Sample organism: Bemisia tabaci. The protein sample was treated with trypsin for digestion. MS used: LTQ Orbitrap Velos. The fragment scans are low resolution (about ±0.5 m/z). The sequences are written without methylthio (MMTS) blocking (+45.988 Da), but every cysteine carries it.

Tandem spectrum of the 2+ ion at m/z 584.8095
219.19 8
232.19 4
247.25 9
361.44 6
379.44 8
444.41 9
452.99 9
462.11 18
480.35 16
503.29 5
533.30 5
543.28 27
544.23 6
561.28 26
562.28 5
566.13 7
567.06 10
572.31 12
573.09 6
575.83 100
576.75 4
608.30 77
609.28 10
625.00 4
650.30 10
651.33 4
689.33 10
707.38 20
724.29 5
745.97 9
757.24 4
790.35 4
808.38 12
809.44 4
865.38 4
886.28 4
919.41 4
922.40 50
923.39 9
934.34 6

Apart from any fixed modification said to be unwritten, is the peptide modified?
The answer is no.

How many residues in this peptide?
10 amino acid residues.

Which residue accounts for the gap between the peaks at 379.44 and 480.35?
Peak-to-peak difference 100.91; matches threonine (T), residue mass 101.05.

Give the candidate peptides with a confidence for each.
FVNTVQTFGR 99%

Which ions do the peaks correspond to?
{"a2": 219.19, "y2": 232.19, "b2": 247.25, "y3": 379.44, "y4": 480.35, "a5": 533.30, "b5-H2O": 543.28, "b5": 561.28, "b5 isotope": 562.28, "precursor-H2O++": 575.83, "y5": 608.30, "y5 isotope": 609.28, "b6": 689.33, "y6": 707.38, "y7": 808.38, "y7 isotope": 809.44, "b8-H2O": 919.41, "y8": 922.40, "y8 isotope": 923.39}